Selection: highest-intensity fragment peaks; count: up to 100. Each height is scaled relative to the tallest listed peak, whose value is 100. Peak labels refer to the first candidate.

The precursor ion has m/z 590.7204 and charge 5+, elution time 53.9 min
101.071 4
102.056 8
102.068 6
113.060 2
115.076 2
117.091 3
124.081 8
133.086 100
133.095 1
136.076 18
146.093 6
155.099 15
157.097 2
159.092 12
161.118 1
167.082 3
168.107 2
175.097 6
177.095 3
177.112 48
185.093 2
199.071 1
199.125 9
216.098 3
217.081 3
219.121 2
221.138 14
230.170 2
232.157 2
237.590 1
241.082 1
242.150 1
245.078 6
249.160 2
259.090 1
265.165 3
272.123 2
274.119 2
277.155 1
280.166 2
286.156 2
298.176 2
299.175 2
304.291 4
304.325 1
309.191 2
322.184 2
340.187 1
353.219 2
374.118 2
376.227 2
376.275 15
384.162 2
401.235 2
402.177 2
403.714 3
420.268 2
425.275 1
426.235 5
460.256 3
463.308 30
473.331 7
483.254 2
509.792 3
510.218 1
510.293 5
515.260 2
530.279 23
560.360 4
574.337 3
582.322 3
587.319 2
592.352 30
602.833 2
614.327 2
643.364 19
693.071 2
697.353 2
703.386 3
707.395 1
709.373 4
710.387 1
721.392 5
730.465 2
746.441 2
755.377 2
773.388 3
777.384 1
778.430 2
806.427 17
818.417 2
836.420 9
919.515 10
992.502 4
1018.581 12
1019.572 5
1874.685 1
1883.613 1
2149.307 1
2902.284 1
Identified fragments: y1 = 376.28 | y2 = 463.31 | y2++ = 232.16 | y3 = 592.35 | y4 = 721.39 | y5 = 836.42 | y7 = 992.50 | y11++ = 709.37 | b2 = 401.24 | b3 = 530.28 | b4 = 643.36 | b5 = 806.43 | b6 = 919.52 | b7 = 1018.58 | y3-H2O = 574.34 | y4-H2O = 703.39 | y5-H2O = 818.42 | a5 = 778.43 | precursor-NH3^5 = 587.32 | int(GVD) = 272.12 | int(LPS-H2O) = 280.17 | int(LPS) = 298.18 | int(DEE) = 374.12 | int(YLV) = 376.23 | int(WSQ) = 402.18 | int(SQLP) = 426.24 | int(PSLQG) = 483.25 | int(WSQL) = 515.26 | int(PSLQGV) = 582.32 | Q immonium = 101.07 | E immonium = 102.06 | Y immonium = 136.08 | W immonium = 159.09 | whole tag = 230.17
Shortlist:
* [TMT6plex]-GNEIYLVWSQLPSLQGVDEESK[TMT6plex] | very strong, 99%
Chemical formula: C127[13C]8H211N29[15N]2O42
Theoretical neutral mass: 2948.5537 Da
Error: +4.0 ppm
Explained intensity: 43%
Bond coverage: 13 of 21
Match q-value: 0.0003
Neutral mass: 2948.566 Da
Stretches of unproven order: G1-N2, W8-L11, P12-Q15, G16-V17

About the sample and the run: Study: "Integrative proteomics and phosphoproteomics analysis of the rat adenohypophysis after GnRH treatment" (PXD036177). In terms of species, the sample is from Rattus norvegicus. Experimental condition: material: adenohypophysis; multiplexed conditions: negative control and GnRH (gonadorelin) treated. The peptides result from digestion with trypsin. Acquisition details: instrument Q Exactive HF, fragmentation HCD.